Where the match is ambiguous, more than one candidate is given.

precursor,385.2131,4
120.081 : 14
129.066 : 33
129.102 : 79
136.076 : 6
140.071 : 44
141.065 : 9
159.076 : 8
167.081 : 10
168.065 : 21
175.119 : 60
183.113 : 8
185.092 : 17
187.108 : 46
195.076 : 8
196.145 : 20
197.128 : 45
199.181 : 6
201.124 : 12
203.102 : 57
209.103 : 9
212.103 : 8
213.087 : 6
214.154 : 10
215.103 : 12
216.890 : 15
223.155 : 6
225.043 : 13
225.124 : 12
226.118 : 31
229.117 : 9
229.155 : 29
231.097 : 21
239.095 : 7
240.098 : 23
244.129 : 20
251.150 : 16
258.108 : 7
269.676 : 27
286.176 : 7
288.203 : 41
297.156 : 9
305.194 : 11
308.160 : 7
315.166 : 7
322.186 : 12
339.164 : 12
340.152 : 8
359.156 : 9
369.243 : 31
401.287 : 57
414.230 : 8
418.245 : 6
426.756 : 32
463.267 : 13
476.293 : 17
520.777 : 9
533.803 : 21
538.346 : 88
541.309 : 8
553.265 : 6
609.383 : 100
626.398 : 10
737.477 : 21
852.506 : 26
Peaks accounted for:
y1: 175.119
y2: 288.203
y3: 401.287
y4: 538.346
y4 2+: 269.676
y5: 609.383
y5 2+: 305.194
y6: 737.477
y6 2+: 369.243
y7: 852.506
y7 2+: 426.756
y8 2+: 476.293
y9 2+: 533.803
b2: 231.097
b3: 359.156
y7-NH3 2+: 418.245
b2-H2O: 213.087
a2: 203.102
DV-CO internal: 187.108
LD-CO internal: 201.124
AH internal: 209.103
DV internal: 215.103
HL-CO internal: 223.155
LD internal: 229.117
EQ-H2O internal: 240.098
DK internal: 244.129
HL internal: 251.150
EQ internal: 258.108
DKA internal: 315.166
AHL internal: 322.186
Peptide: TEQLDVDKAHLLR (prob. 0.99)
Chemical formula: C66H112N20O22
Error: -1.8 ppm
Matched intensity: 60%
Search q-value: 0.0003
Protein match: Catalase-peroxidase (katG, A0A177E2R1)
Protein positions: 609-621
Measured neutral mass: 1536.823 Da

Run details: Recorded for this sample: organism: Alternaria alternata; material: resting conidia. The proteins underwent trypsin digestion. Spectra from Q Exactive.